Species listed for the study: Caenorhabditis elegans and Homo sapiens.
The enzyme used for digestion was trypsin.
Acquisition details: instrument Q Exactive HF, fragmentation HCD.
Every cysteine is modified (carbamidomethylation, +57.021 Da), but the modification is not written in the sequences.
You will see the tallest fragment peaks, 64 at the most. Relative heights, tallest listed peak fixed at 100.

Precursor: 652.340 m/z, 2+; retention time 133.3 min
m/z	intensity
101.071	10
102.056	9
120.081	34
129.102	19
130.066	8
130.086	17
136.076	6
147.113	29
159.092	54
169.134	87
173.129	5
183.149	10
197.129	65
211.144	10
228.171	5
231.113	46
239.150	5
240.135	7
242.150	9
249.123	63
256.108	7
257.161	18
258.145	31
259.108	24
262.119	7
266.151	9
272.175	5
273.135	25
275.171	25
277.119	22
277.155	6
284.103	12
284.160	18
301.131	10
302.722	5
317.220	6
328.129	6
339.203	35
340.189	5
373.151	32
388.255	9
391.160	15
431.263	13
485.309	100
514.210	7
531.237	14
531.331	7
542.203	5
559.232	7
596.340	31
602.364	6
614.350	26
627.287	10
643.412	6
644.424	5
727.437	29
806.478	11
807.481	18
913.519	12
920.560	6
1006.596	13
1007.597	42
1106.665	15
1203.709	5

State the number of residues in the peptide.
Length: 10 residues.

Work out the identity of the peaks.
147.113 (y1) | 275.171 (y2) | 388.255 (y3) | 485.309 (y4) | 614.350 (y5) | 727.437 (y6) | 913.519 (y7) | 277.119 (b2) | 391.160 (b3) | 129.102 (y1-18) | 130.086 (y1-17) | 257.161 (y2-18) | 258.145 (y2-17) | 596.340 (y5-18) | 259.108 (b2-18) | 373.151 (b3-18) | 559.232 (b4-18) | 102.056 (a1) | 249.123 (a2) | 183.149 (int PL-28) | 211.144 (int PL) | 242.150 (int LQ) | 262.119 (int FN) | 273.135 (int NW-28) | 301.131 (int NW) | 339.203 (int PLQ) | 340.189 (int IEP) | 101.071 (Imm-Q) | 120.081 (Imm-F) | 159.092 (Imm-W)

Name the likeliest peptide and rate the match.
- EFNWIEPLQK [99%]

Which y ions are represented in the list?
y1, y2, y3, y4, y5, y6 and y7.